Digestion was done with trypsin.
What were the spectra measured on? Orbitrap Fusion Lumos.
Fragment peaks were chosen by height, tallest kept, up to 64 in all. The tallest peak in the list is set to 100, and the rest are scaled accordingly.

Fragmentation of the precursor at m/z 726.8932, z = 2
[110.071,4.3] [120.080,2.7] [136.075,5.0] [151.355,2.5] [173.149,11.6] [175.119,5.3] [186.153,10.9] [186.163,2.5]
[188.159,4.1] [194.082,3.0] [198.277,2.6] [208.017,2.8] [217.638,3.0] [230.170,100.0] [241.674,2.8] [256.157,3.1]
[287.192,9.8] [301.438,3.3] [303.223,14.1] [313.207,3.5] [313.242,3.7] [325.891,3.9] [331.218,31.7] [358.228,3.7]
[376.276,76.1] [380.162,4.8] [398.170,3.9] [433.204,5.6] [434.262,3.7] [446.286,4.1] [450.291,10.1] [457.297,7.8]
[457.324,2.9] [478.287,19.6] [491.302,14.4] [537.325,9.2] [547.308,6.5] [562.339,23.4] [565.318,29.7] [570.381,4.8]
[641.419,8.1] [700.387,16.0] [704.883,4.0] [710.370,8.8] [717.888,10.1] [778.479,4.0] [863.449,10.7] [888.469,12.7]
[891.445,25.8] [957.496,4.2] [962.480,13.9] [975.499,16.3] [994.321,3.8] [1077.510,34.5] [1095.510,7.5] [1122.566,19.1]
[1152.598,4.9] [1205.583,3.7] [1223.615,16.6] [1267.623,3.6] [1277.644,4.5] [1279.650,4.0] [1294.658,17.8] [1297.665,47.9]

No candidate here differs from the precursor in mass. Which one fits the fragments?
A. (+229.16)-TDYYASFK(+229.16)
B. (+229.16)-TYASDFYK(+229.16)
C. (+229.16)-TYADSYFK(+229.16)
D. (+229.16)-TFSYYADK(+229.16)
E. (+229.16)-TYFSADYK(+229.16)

Select D ((+229.16)-TFSYYADK(+229.16)).

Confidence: confident
Annotation:
120.080: imm. F
136.075: imm. Y
230.170: intact tag
303.223: a1
331.218: b1
376.276: y1
380.162: int. FSY-H2O
398.170: int. FSY
450.291: a2
478.287: b2
491.302: y2
537.325: a3
547.308: b3-H2O
562.339: y3
565.318: b3
710.370: b4-H2O
717.888: prec-H2O++
863.449: a5
888.469: y5
891.445: b5
957.496: y6-H2O
962.480: b6
975.499: y6
1077.510: b7
1122.566: y7